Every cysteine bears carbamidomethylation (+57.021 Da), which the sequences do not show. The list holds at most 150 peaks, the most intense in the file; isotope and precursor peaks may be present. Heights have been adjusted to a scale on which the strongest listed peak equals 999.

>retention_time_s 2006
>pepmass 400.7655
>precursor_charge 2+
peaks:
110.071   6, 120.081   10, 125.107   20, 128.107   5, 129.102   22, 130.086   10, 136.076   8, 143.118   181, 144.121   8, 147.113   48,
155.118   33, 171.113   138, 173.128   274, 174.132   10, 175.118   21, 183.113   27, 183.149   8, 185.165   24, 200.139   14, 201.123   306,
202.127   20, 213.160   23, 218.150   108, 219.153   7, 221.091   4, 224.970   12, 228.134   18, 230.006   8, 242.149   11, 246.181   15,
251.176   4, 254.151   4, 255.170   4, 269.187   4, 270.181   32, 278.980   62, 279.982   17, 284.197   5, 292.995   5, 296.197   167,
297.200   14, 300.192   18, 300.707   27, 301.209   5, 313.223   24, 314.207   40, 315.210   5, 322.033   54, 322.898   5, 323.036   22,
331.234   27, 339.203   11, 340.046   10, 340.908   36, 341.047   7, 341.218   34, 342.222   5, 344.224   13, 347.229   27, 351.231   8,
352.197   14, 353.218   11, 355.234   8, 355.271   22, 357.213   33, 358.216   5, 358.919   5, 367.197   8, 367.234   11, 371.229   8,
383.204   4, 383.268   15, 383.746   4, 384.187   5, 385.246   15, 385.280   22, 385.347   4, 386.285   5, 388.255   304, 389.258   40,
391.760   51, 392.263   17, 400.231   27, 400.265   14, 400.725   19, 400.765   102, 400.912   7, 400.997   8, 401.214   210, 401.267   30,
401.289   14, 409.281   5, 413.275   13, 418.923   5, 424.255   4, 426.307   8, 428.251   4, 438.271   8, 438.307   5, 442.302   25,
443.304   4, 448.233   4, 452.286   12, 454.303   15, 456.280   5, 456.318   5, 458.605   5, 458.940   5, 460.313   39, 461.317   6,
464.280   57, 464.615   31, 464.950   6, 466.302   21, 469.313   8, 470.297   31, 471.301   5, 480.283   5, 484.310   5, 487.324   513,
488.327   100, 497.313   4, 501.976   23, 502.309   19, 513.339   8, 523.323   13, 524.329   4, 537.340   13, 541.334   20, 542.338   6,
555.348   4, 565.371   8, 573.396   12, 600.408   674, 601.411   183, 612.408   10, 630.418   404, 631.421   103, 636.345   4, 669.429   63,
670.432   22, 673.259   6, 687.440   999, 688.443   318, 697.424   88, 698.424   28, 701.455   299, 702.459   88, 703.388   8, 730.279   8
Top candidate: LSLVGIAK
Reliability: 99%
Modified residues: none; Molecular formula: C37H69N9O10; Monoisotopic mass: 799.5167 Da; Mass error: -0.4 ppm; Explained intensity: 64%; Cleavages seen: 7 of 7
Ion assignments: {"687.440": "y7+", "600.408": "y6+", "487.324": "y5+", "688.443": "y7+ isotope", "201.123": "b2+", "388.255": "y4+", "173.128": "a2+", "601.411": "y6+ isotope", "296.197": "b3-H2O+", "218.150": "y2+", "400.765": "p++", "488.327": "y5+ isotope", "669.429": "y7-H2O+", "391.760": "p-H2O++", "147.113": "y1+", "389.258": "y4+ isotope", "314.207": "b3+", "357.213": "int. SLVG", "270.181": "int. LVG", "470.297": "b5+", "331.234": "y3+", "183.113": "b2-H2O+", "300.707": "y6++", "442.302": "a5+", "185.165": "int. LV-CO", "313.223": "y3-H2O+", "213.160": "int. LV", "670.432": "y7-H2O+ isotope", "385.280": "a4+", "129.102": "y1-H2O+", "202.127": "b2+ isotope", "300.192": "int. SLV", "392.263": "p-H2O++ isotope", "383.268": "int. LVGI", "297.200": "b3-H2O+ isotope", "200.139": "y2-H2O+", "413.275": "b4+", "344.224": "y7++", "452.286": "b5-H2O+", "242.149": "int. GIA", "130.086": "y1-NH3+", "174.132": "a2+ isotope", "565.371": "b6-H2O+", "371.229": "y4-NH3+", "219.153": "y2+ isotope", "315.210": "b3+ isotope", "471.301": "b5+ isotope", "386.285": "a4+ isotope", "358.216": "int. SLVG isotope", "301.209": "y6++ isotope", "443.304": "a5+ isotope"}
Further peaks fit a co-eluting peptide: VAGILTVK, charge 2, m/z 400.77; its peaks: b2+ 171.113, b3+ 228.134, y2+ 246.181, b4+ 341.218, y3+ 347.229, b5+ 454.303, y4+ 460.313, b6+ 555.348, y5+ 573.396, y6+ 630.418, y7+ 701.455

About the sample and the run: The sample: run type: standard. Ion dissociation was performed by HCD. Material: synthetic peptides.